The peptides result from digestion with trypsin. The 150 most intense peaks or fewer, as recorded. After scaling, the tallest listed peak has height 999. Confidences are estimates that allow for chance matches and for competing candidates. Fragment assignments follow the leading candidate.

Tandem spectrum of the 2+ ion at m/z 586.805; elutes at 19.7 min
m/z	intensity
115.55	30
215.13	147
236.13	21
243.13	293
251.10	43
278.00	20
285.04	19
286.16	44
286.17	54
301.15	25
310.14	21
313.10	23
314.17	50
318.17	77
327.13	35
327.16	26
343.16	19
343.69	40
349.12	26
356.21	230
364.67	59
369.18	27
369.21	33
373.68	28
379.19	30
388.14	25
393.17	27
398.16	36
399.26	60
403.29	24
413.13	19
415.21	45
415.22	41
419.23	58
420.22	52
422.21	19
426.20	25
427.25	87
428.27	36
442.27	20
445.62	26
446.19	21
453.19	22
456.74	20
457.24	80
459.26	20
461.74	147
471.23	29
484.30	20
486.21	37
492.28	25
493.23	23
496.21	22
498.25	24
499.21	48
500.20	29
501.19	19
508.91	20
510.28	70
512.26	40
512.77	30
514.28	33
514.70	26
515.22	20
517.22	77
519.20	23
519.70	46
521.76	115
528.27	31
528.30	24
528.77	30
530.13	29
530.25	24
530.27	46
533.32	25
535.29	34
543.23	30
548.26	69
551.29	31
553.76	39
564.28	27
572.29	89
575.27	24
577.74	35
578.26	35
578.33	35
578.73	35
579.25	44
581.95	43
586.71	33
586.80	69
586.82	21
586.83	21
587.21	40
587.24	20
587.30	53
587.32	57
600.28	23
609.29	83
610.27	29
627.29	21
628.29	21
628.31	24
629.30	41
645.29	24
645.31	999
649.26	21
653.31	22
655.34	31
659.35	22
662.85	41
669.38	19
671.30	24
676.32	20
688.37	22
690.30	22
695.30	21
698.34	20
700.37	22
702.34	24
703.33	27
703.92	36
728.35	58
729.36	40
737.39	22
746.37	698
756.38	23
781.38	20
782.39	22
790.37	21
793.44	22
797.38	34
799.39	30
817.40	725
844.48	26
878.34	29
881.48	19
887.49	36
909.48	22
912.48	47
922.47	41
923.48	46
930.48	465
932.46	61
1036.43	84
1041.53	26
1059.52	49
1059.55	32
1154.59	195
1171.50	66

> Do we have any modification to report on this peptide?
None to report.

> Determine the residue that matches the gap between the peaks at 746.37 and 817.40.
A residue mass of 71.04, that of alanine (A), matches the observed gap of 71.03.

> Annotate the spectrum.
{"645.31": "y6+", "817.40": "y8+", "746.37": "y7+", "930.48": "y9+", "243.13": "b2+", "356.21": "b3+", "215.13": "a2+", "521.76": "y10-NH3++", "427.25": "b4+", "318.17": "y3+", "510.28": "b5-H2O+", "548.26": "y5+", "399.26": "a4+", "419.23": "y4+", "728.35": "y7-H2O+", "286.17": "LAT internal", "314.17": "ELA internal", "1059.52": "y10+", "499.21": "PETGN internal", "912.48": "b9+", "530.27": "y10++", "729.36": "y7-H2O+ 13C", "799.39": "y8-H2O+", "373.68": "y7++", "1041.53": "y10-H2O+", "301.15": "y3-NH3+", "530.25": "y5-H2O+", "528.30": "b5+", "628.29": "y6-NH3+", "456.74": "y9-H2O++"}

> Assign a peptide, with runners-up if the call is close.
IELATPETGNK, 0.99

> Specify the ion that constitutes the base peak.
That's y6+ at m/z 645.31, in other words the last 6 residues (PETGNK), charge 1+.